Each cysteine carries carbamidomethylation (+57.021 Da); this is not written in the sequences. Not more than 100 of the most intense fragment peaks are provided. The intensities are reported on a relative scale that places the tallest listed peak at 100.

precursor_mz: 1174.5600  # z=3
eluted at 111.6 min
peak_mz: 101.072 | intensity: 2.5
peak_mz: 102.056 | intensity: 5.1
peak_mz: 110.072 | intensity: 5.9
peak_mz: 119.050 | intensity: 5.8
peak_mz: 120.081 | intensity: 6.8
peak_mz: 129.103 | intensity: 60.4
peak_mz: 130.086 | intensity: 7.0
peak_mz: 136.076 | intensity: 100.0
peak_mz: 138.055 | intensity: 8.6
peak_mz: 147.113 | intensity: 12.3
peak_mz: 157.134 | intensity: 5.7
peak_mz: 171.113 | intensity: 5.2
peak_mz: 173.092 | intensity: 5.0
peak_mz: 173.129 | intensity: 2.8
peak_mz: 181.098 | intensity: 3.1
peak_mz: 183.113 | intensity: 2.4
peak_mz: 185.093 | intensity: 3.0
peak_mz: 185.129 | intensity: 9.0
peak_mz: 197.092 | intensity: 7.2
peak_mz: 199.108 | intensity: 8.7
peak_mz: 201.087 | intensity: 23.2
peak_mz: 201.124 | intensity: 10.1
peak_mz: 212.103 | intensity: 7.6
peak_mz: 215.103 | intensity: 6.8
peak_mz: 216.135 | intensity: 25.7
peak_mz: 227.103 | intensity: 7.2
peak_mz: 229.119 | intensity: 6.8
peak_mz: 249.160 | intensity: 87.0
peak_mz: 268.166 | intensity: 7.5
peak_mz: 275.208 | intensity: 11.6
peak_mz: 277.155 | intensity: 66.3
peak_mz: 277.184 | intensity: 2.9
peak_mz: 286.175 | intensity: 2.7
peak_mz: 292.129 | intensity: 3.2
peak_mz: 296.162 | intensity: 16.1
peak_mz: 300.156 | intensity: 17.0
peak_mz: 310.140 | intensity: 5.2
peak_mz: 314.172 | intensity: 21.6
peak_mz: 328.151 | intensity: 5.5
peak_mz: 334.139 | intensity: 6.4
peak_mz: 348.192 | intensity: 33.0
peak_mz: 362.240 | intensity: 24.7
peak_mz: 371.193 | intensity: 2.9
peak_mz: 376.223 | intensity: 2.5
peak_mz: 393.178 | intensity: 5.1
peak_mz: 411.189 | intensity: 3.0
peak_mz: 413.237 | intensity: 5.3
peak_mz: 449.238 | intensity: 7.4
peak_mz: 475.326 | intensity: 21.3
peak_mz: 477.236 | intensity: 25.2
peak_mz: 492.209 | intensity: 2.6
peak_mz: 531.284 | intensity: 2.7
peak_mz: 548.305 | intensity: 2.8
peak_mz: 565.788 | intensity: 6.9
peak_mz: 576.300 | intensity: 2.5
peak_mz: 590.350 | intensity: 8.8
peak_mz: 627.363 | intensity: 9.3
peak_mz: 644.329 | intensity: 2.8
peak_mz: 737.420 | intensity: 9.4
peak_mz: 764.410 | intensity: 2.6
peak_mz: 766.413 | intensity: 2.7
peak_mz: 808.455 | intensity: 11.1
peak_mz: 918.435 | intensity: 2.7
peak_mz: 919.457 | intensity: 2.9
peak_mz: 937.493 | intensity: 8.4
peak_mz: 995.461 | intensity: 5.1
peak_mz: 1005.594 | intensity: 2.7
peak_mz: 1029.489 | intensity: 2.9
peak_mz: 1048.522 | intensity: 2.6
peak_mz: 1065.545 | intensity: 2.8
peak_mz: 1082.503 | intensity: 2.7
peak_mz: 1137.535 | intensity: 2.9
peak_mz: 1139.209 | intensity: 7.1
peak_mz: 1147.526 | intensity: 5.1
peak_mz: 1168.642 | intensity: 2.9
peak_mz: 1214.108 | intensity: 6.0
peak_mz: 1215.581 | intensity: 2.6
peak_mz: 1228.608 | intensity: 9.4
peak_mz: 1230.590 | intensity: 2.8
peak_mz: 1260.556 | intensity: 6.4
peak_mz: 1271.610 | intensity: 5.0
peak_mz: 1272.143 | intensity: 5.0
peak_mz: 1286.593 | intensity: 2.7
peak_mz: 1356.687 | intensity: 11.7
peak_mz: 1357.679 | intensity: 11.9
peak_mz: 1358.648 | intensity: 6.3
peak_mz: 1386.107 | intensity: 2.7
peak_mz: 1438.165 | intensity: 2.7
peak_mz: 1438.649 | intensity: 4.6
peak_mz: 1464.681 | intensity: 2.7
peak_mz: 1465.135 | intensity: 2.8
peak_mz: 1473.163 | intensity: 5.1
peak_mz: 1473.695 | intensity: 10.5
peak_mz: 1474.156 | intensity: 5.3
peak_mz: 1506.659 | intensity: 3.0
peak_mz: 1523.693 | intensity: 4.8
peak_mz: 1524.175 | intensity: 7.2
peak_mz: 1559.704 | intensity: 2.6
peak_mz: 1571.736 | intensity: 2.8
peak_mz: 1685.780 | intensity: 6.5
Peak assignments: 136.076 [immonium Y], 249.160 [a(2)], 277.155 [b(2)], 129.103 [y(1)-H2O], 348.192 [b(3)], 216.135 [internal SK], 477.236 [b(4)], 362.240 [y(3)], 201.087 [internal AE], 314.172 [internal LAE], 475.326 [y(4)], 300.156 [internal AEV], 296.162 [internal LAE-H2O], 147.113 [y(1)], 1357.679 [y(12)+i], 1356.687 [y(12)], 275.208 [y(2)], 808.455 [y(7)], 1473.695 [y(26)(2+)], 201.124 [internal IS], 737.420 [y(6)], 1228.608 [y(10)], 185.129 [internal LA], 590.350 [y(5)], 937.493 [y(8)], 449.238 [a(4)], 1524.175 [b(27)(2+)], 130.086 [y(1)-NH3], 120.081 [immonium F], 229.119 [internal EV], 334.139 [internal AFD], 157.134 [internal LA-CO], 413.237 [internal LAEV], 171.113 [internal VA], 102.056 [immonium E], 1147.526 [b(21)(2+)], 173.092 [internal AE-CO], 1272.143 [y(22)(2+)], 292.129 [internal YQ], 371.193 [internal AEVA], 1571.736 [b(28)-H2O(2+)], 1065.545 [y(9)], 548.305 [a(5)], 173.129 [internal IS-CO], 1438.165 [y(25)(2+)], 1464.681 [y(26)-H2O(2+)], 1082.503 [y(29)(3+)], 918.435 [b(16)(2+)], 1048.522 [y(9)-NH3], 492.209 [internal AYQE], 576.300 [b(5)], 101.072 [immonium Q], 183.113 [internal IS-H2O]
First choice: YLAEVACGDDRKQTIDNSQ[Deamidated]GAYQEAFDISKK (50%) / YLAEVACGDDRKQTIDN[Deamidated]SQGAYQEAFDISKK (40%)
Taxon: Homo sapiens

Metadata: The biological material was derived from Homo sapiens. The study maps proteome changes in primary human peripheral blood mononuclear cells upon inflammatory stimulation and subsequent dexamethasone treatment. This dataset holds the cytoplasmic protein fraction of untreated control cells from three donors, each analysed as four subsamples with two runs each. Sample conditions: material: peripheral blood mononuclear cells; treatment: untreated control; extract: cytoplasmic proteins; method: LC-MS/MS, Q Exactive. The proteins underwent trypsin digestion. Peptide fragmentation: HCD.